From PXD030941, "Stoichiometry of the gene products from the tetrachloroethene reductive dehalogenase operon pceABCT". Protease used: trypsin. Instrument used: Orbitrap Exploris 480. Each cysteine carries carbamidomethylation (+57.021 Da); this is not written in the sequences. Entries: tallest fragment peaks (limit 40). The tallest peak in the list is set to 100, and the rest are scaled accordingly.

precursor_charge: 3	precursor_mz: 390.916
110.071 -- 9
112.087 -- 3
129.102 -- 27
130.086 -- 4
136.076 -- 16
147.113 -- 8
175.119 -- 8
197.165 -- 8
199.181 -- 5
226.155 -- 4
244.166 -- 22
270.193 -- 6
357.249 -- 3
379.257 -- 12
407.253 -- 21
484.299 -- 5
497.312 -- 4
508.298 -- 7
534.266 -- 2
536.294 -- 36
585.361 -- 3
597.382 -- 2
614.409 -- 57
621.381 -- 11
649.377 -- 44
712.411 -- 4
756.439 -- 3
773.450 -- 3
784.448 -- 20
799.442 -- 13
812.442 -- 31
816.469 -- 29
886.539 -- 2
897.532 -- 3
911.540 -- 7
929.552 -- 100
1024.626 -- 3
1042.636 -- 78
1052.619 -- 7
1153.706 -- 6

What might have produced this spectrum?
KIISDLGLRR, probability 0.99

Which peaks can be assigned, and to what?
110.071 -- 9 ?
112.087 -- 3 imm R-NH3
129.102 -- 27 ?
130.086 -- 4 ?
136.076 -- 16 ?
147.113 -- 8 ?
175.119 -- 8 y1
197.165 -- 8 ?
199.181 -- 5 ?
226.155 -- 4 ?
244.166 -- 22 ?
270.193 -- 6 LR internal
357.249 -- 3 ?
379.257 -- 12 ?
407.253 -- 21 ?
484.299 -- 5 y4-NH3
497.312 -- 4 ?
508.298 -- 7 ?
534.266 -- 2 ?
536.294 -- 36 ?
585.361 -- 3 ?
597.382 -- 2 y5-NH3
614.409 -- 57 y5
621.381 -- 11 ?
649.377 -- 44 ?
712.411 -- 4 y6-NH3
756.439 -- 3 ?
773.450 -- 3 ?
784.448 -- 20 ?
799.442 -- 13 y7-NH3
812.442 -- 31 ?
816.469 -- 29 y7
886.539 -- 2 ?
897.532 -- 3 ?
911.540 -- 7 y8-H2O
929.552 -- 100 y8
1024.626 -- 3 y9-H2O
1042.636 -- 78 y9
1052.619 -- 7 ?
1153.706 -- 6 ?

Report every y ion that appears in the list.
y1, y5, y7, y8 and y9.